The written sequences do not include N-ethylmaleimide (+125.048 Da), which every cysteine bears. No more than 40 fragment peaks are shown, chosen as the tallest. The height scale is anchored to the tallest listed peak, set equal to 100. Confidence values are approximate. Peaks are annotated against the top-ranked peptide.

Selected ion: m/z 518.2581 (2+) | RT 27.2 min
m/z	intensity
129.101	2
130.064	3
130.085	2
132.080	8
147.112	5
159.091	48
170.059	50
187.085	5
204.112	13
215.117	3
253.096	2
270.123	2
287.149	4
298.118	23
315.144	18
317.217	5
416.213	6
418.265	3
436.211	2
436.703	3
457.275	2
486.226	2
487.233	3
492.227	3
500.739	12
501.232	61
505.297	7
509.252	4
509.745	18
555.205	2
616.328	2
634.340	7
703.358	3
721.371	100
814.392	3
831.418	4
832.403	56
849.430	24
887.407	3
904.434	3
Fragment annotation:
- y1+ +K, 147.112
- y3+ +GL, 317.217
- y4+ +T, 418.265
- y5+ +S, 505.297
- y6+ +E, 634.340
- y7+ +S, 721.371
- y8+ +Q, 849.430
- b2+ +WQ, 315.144
- y1-H2O+, 129.101
- y1-NH3+, 130.085
- y6-H2O+, 616.328
- y7-H2O+, 703.358
- y8-H2O+, 831.418
- y8-NH3+, 832.403
- y8-H2O++, 416.213
- b2-NH3+, 298.118
- a2+, 287.149
- precursor-H2O++, 509.252
- precursor-NH3++, 509.745
- imm W, 159.091
Sequence: WQSESTGLK
Reliability: near certain, 99%
Next best: none
Modifications: none | Elemental formula: C45H70N12O16 | Intensity explained: 65% | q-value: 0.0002 | Precursor neutral mass: 1034.502 Da | Residues whose order the peaks leave open: G7-L8

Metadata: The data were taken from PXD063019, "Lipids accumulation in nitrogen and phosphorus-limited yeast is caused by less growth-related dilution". The study covers Yarrowia lipolytica and Rhodotorula toruloides. Digest: trypsin. The spectra were recorded with HCD fragmentation.